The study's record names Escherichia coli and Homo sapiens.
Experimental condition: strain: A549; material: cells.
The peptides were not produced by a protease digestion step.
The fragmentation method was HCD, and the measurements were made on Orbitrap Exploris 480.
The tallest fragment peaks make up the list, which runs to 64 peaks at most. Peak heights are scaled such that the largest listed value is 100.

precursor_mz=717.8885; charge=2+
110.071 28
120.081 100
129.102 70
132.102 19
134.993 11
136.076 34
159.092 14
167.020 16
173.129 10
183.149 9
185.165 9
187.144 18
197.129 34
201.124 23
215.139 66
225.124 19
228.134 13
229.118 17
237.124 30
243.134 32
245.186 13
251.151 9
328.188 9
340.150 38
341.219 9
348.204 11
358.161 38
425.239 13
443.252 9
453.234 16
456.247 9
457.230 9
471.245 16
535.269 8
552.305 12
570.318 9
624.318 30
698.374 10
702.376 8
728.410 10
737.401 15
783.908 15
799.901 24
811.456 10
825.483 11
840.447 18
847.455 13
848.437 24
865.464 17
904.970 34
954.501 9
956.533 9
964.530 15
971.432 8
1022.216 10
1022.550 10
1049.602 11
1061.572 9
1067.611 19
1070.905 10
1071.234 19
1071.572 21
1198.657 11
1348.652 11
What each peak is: 237.124 -> y2 +FA | 624.318 -> y5 +KQM | 737.401 -> y6 +I | 865.464 -> y7 +Q | 964.530 -> y8 +V | 243.134 -> b2 +EI | 358.161 -> b3 +D | 471.245 -> b4 +L | 570.318 -> b5 +V | 698.374 -> b6 +Q | 811.456 -> b7 +I | 1067.611 -> b9 +KQ | 1198.657 -> b10 +M | 848.437 -> y7-NH3 | 225.124 -> b2-H2O | 340.150 -> b3-H2O | 453.234 -> b4-H2O | 552.305 -> b5-H2O | 1049.602 -> b9-H2O | 215.139 -> a2 | 443.252 -> a4 | 201.124 -> int(ID-CO) | 228.134 -> int(VQ) | 229.118 -> int(ID) | 328.188 -> int(DLV) | 341.219 -> int(LVQ) | 456.247 -> int(DLVQ) | 535.269 -> int(KQMF) | 120.081 -> Imm-F
Matches:
#1 EIDLVQIKQMFA (high)
Modified residues: none
Molecular formula: C65H107N15O19S
Theoretical neutral mass: 1433.7588 Da
Precursor error: +2.5 ppm
Protein: Annexin A7 (ANXA7, P20073)
Measured neutral mass: 1433.762 Da
Residues the ladder does not order: E1-I2, K8-Q9, F11-A12